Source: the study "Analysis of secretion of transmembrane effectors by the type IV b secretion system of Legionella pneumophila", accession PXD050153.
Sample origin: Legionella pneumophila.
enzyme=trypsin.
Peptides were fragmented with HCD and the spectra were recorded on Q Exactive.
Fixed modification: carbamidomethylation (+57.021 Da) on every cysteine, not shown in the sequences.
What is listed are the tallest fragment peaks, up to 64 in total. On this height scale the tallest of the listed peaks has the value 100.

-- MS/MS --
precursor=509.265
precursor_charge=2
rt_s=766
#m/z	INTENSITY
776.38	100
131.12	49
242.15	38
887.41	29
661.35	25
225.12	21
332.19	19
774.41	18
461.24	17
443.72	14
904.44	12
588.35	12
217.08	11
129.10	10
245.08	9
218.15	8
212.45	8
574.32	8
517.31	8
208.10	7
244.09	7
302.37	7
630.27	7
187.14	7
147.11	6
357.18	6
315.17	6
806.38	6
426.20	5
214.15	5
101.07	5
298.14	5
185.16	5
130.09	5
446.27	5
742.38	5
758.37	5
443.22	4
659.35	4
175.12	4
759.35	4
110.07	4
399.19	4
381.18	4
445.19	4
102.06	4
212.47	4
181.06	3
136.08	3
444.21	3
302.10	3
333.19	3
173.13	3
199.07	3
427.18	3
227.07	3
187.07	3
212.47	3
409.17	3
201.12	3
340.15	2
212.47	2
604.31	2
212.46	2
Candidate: LQDSLENAK
Confidence: 99%
Other candidates: none
Formula: C42H72N12O17
Theoretical neutral mass: 1016.5138 Da
Share of listed intensity explained: 62%
Backbone bonds with an ion: 8 of 8
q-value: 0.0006
Protein's organism: Legionella pneumophila
Measured neutral mass: 1016.515 Da
Order not shown by the fragments: none
Peak annotations: {"147.11": "y1", "218.15": "y2", "332.19": "y3", "461.24": "y4", "574.32": "y5", "661.35": "y6", "776.38": "y7", "904.44": "y8", "242.15": "b2", "357.18": "b3", "444.21": "b4", "129.10": "y1-H2O", "130.09": "y1-NH3", "201.12": "y2-NH3", "315.17": "y3-NH3", "443.22": "y4-H2O", "758.37": "y7-H2O", "759.35": "y7-NH3", "887.41": "y8-NH3", "443.72": "y8-H2O++", "225.12": "b2-NH3", "340.15": "b3-NH3", "426.20": "b4-H2O", "427.18": "b4-NH3", "214.15": "a2", "244.09": "internal-QD", "445.19": "internal-DSLE", "101.07": "Q immonium", "102.06": "E immonium"}